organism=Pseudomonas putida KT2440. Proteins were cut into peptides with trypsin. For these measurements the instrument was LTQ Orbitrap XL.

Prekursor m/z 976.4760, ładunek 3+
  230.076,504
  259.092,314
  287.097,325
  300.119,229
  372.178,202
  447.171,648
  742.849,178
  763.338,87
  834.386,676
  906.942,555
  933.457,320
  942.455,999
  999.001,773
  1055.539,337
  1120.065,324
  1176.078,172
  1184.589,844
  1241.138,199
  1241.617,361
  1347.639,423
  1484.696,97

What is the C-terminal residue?
Arginine [R].

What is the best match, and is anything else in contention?
- STEEIEELIASLQHGTQQVANAMQGSR (prob. 0.90)

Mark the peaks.
942.46 = y18++; 1184.59 = y22++; 999.00 = y19++; 834.39 = y8; 447.17 = b4; 906.94 = y17++; 1347.64 = y13; 1055.54 = y20++; 1120.07 = y21++; 933.46 = y9; 259.09 = internal EE; 300.12 = b3-H2O; 372.18 = internal EEI; 1241.14 = y23++; 742.85 = y14++; 1176.08 = y22-NH3++; 1484.70 = y14; 763.34 = y7

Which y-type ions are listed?
y7, y8, y9, y13, y14, y17, y18, y19, y20, y21, y22 and y23.

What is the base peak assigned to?
m/z 942.455 represents y18++, namely the last 18 residues (ASLQHGTQQVANAMQGSR), charge 2+.

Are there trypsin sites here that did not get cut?
No missed cleavages.